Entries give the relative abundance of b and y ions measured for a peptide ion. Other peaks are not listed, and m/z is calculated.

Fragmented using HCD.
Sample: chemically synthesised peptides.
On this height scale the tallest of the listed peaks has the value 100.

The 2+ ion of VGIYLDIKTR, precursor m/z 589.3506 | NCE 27
157.097 (8) (b2)
175.119 (6) (y1)
270.181 (40) (b3)
276.167 (11) (y2)
316.690 (1) (y5++)
373.232 (7) (y6++)
404.262 (17) (y3)
433.245 (17) (b4)
454.764 (79) (y7++)
511.306 (55) (y8++)
517.346 (32) (y4)
539.816 (91) (y9++)
546.329 (7) (b5)
632.373 (80) (y5)
661.356 (10) (b6)
745.457 (80) (y6)
774.440 (3) (b7)
902.535 (1) (b8)
908.520 (100) (y7)
1003.582 (2) (b9)
1021.604 (7) (y8)
1078.625 (12) (y9)

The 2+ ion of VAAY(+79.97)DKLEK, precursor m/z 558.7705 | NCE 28
147.113 (9) (y1)
171.113 (43) (b2)
242.150 (6) (b3)
276.155 (4) (y2)
389.239 (4) (y3)
438.199 (5) (y6++)
473.718 (61) (y7++)
485.180 (3) (b4)
509.236 (95) (y8++)
517.334 (8) (y4)
600.207 (3) (b5)
632.361 (10) (y5)
728.302 (2) (b6)
841.386 (3) (b7)
875.391 (26) (y6)
946.428 (100) (y7)
970.428 (6) (b8)
1017.465 (46) (y8)

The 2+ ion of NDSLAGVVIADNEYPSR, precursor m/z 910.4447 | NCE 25
175.119 (3) (y1)
230.077 (17) (b2)
262.151 (1) (y2)
317.109 (12) (b3)
359.204 (45) (y3)
430.193 (13) (b4)
501.230 (19) (b5)
522.267 (15) (y4)
558.252 (10) (b6)
651.310 (3) (y5)
657.320 (31) (b7)
695.852 (1) (y13++)
752.394 (2) (y14++)
756.389 (21) (b8)
765.353 (14) (y6)
869.473 (9) (b9)
880.380 (28) (y7)
940.510 (4) (b10)
951.417 (64) (y8)
1064.501 (71) (y9)
1163.569 (100) (y10)
1262.638 (16) (y11)
1298.622 (4) (b13)
1319.659 (61) (y12)
1390.696 (41) (y13)
1461.686 (4) (b14)
1503.780 (4) (y14)
1590.812 (1) (y15)

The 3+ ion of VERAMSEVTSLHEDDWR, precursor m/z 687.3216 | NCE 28
175.119 (3) (y1)
361.198 (100) (y2)
402.189 (2) (b7++)
429.180 (20) (y6++)
451.724 (3) (b8++)
476.225 (4) (y3)
485.723 (3) (y7++)
502.247 (4) (b9++)
529.239 (5) (y8++)
579.762 (5) (y9++)
591.252 (6) (y4)
629.297 (4) (y10++)
670.835 (12) (b12++)
674.329 (1) (b6)
720.295 (19) (y5)
735.356 (6) (b13++)
737.334 (2) (y12++)
792.870 (8) (b14++)
803.372 (15) (b7)
838.373 (2) (y14++)
850.383 (90) (b15++)
857.354 (25) (y6)
902.440 (9) (b8)
970.438 (4) (y7)
1003.488 (4) (b9)
1057.470 (6) (y8)
1090.520 (8) (b10)
1158.517 (4) (y9)
1203.604 (13) (b11)

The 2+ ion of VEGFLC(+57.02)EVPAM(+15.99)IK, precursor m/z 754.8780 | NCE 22
147.113 (6) (y1)
229.118 (16) (b2)
260.197 (5) (y2)
286.140 (12) (b3)
407.232 (2) (y3)
433.208 (18) (b4)
478.269 (2) (y4)
482.236 (5) (y8++)
538.778 (7) (y9++)
546.292 (18) (b5)
575.322 (100) (y5)
612.312 (5) (y10++)
640.823 (20) (y11++)
674.391 (21) (y6)
705.344 (8) (y12++)
706.323 (13) (b6)
803.433 (28) (y7)
835.365 (14) (b7)
934.434 (37) (b8)
963.464 (68) (y8)
1031.487 (1) (b9)
1076.548 (41) (y9)
1102.524 (2) (b10)
1223.616 (3) (y10)
1249.559 (3) (b11)
1280.638 (19) (y11)
1362.643 (3) (b12)

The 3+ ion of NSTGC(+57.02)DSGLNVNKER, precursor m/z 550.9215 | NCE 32
175.119 (9) (y1)
202.082 (20) (b2)
304.162 (8) (y2)
380.209 (4) (y6++)
432.257 (7) (y3)
436.751 (3) (y7++)
465.262 (9) (y8++)
508.778 (34) (y9++)
546.299 (26) (y4)
566.291 (33) (y10++)
645.368 (14) (y5)
646.307 (34) (y11++)
674.817 (100) (y12++)
725.341 (56) (y13++)
759.411 (28) (y6)
768.857 (14) (y14++)
872.495 (7) (y7)
929.516 (17) (y8)
1016.548 (15) (y9)
1131.575 (13) (y10)

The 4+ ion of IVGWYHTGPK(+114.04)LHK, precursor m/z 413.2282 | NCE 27
147.113 (28) (y1)
213.160 (17) (b2)
284.172 (18) (y2)
368.727 (9) (y5++)
397.256 (9) (y3)
398.884 (6) (y9+++)
447.761 (11) (y7++)
456.247 (2) (b11+++)
460.911 (22) (y10+++)
479.918 (57) (y11+++)
512.940 (15) (y12+++)
516.291 (49) (y8++)
597.823 (92) (y9++)
639.394 (4) (y4)
690.862 (31) (y10++)
719.373 (100) (y11++)
736.446 (12) (y5)
793.468 (25) (y6)
894.516 (33) (y7)
1031.574 (6) (y8)